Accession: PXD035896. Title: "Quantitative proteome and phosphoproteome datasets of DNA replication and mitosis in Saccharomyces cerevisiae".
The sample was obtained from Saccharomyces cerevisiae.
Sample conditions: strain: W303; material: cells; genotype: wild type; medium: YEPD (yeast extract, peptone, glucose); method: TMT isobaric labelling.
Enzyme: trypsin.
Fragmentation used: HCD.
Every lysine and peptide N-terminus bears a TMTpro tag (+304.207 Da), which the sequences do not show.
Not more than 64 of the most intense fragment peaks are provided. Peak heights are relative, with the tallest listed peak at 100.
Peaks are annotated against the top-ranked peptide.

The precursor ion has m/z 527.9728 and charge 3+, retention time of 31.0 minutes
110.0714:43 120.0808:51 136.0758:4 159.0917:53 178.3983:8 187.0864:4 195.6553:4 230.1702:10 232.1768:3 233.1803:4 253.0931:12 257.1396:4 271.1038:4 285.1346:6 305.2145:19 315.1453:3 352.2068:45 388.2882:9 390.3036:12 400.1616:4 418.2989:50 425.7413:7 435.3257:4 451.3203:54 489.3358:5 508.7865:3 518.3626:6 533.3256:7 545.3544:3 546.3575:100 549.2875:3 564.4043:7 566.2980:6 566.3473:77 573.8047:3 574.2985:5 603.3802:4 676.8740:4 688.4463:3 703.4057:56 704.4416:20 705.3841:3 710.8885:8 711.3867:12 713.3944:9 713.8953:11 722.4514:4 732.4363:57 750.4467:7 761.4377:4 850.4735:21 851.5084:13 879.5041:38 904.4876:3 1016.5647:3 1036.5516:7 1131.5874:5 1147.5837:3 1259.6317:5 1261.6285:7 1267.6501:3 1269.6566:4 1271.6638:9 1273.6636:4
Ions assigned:
mz,ion
546.3575,b2
566.3473,y2
732.4363,b3
703.4057,y3
451.3203,y1
159.0917,imm(W)
120.0808,imm(F)
418.2989,b1
352.2068,y3^2+
110.0714,imm(H)
879.5041,b4
850.4735,y4
704.4416,a3
305.2145,whole tag
851.5084,a4
390.3036,a1
253.0931,internal HD
425.7413,y4^2+
1036.5516,y5
566.2980,b6^2+
285.1346,internal FH
518.3626,a2
574.2985,y6-NH3^2+
1131.5874,b6
257.1396,internal FH-CO
400.1616,internal FHD
315.1453,internal QW
573.8047,y6-H2O^2+
1147.5837,y6-NH3
1016.5647,b5
508.7865,b5^2+
Candidates, best first:
- IQWFHDK | 99%
Mods: only the fixed ones; Elemental formula: C63[13C]14H114N14[15N]4O17; Theoretical neutral mass: 1580.8960 Da; Precursor mass error: +0.3 ppm; Cleavages seen: 6 of 6; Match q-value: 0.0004; Protein: Large ribosomal subunit protein uL15m (MRPL10, P36520); Species: Saccharomyces cerevisiae